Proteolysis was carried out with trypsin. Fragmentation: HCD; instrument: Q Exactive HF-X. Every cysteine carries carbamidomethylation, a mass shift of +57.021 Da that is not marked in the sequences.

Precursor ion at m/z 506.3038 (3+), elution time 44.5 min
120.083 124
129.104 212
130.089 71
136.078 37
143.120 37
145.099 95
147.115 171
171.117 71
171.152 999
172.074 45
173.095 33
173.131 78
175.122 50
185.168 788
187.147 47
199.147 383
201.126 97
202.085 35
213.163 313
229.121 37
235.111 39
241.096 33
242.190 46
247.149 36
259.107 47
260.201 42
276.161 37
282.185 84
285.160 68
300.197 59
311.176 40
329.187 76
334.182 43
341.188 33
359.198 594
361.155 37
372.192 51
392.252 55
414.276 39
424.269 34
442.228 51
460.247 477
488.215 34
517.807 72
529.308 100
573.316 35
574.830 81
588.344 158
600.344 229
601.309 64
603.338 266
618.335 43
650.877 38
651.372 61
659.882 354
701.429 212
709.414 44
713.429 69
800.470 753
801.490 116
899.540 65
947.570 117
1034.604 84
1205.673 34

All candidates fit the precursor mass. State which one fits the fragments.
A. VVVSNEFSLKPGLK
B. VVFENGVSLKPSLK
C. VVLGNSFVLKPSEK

C = VVLGNSFVLKPSEK. The b and y ion matches total 6 for A, 5 for B and 14 for C.

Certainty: firm
Peaks accounted for: y1 +K = 147.115; y2 +E = 276.161; y4 +PS = 460.247; y5 +K = 588.344; y6 +L = 701.429; y8 +FV = 947.570; y9 +S = 1034.604; y9^2 = 517.807; y10^2 +N = 574.830; y11 +G = 1205.673; y11^2 = 603.338; y12^2 +L = 659.882; y13^2 +V = 709.414; b2 +VV = 199.147; y1-H2O = 129.104; y1-NH3 = 130.089; y3-H2O^2 = 173.095; y12-H2O^2 = 650.877; y12-NH3^2 = 651.372; a2 = 171.152; LG-CO internal = 143.120; LG internal = 171.117; GN internal = 172.074; VL-CO internal = 185.168; NS internal = 202.085; VL internal = 213.163; SF internal = 235.111; GNS-H2O internal = 241.096; LK internal = 242.190; FV internal = 247.149; GNS internal = 259.107; LGN internal = 285.160; SFV internal = 334.182; LGNS internal = 372.192; Imm-F = 120.083